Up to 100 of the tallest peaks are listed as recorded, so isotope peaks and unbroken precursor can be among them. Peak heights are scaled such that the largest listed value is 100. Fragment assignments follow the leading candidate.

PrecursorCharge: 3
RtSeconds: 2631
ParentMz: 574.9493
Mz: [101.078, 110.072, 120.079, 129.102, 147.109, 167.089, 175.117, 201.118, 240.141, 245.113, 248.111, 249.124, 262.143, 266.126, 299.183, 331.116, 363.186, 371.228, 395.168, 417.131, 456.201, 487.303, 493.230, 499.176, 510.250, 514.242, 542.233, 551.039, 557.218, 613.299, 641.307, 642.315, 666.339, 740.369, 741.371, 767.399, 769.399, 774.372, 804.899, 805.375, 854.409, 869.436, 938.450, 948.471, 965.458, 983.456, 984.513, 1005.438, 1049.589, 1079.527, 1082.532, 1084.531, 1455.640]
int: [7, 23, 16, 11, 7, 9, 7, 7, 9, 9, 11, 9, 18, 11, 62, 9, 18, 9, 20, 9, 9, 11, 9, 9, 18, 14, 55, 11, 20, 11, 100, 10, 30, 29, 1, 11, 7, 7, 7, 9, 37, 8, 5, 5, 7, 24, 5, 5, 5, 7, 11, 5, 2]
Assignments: [(110.072, "imm(H)"), (120.079, "imm(F)"), (129.102, "y1-H2O"), (147.109, "y1"), (167.089, "a2"), (245.113, "y2-NH3"), (248.111, "b3-H2O"), (249.124, "int. FT"), (262.143, "y2"), (266.126, "b3"), (363.186, "y3"), (395.168, "b4"), (493.230, "y4-NH3"), (510.250, "y4"), (514.242, "a5"), (542.233, "b5"), (641.307, "b6"), (642.315, "b6 13C"), (666.339, "y6"), (740.369, "b7"), (741.371, "b7 13C"), (767.399, "y7"), (854.409, "y8"), (938.450, "b9-H2O"), (965.458, "y9-H2O"), (983.456, "y9"), (1082.532, "y10")]
Best candidate: HGAEFVVESTGVFTDK
Certainty: near certain, 99%
Competing matches: n/a
PTMs: none
Monoisotopic mass: 1721.8261 Da
Precursor error: +0.0 ppm
Share of listed intensity explained: 67%
Bonds covered: 12 of 15
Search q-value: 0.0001
Observed mass: 1721.826 Da
Residues whose order the peaks leave open: H1-A3, G11-V12

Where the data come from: The study looks for phosphoproteins that act downstream of SnRK2 protein kinases in abscisic acid (ABA) signalling in the moss Physcomitrella patens. Phosphoproteomes of a SnRK2 quadruple knockout mutant were measured by label-free LC-MS/MS, presumably alongside wild type. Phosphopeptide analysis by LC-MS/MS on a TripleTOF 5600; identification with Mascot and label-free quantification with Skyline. Conditions of this sample: organism: Physcomitrella patens. Proteolytic enzyme: trypsin. MS used: TripleTOF 5600.